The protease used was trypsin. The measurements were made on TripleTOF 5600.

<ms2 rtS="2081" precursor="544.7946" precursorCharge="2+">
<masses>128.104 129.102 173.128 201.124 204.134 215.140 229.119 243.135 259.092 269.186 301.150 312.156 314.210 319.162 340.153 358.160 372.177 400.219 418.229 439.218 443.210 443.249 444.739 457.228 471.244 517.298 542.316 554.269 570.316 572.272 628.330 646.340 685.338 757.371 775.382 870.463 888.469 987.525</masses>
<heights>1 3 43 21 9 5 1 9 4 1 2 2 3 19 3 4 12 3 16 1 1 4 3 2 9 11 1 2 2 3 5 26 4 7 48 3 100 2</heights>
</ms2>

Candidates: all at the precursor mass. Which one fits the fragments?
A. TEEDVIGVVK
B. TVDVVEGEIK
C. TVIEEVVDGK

Candidate C: TVIEEVVDGK.

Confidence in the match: 99%
Peak labels: y2 (204.134), y3 (319.162), y4 (418.229), y5 (517.298), y6 (646.340), y7 (775.382), y8 (888.469), y8^2 (444.739), y9 (987.525), b2 (201.124), b3 (314.210), b4 (443.249), y1-H2O (129.102), y3-H2O (301.150), y4-H2O (400.219), y6-H2O (628.330), y7-H2O (757.371), y8-H2O (870.463), a2 (173.128), int. IE-CO (215.140), int. EV (229.119), int. IE (243.135), int. EE (259.092), int. EEV (358.160), int. IEE (372.177), int. EEVV (457.228), int. VIEE (471.244)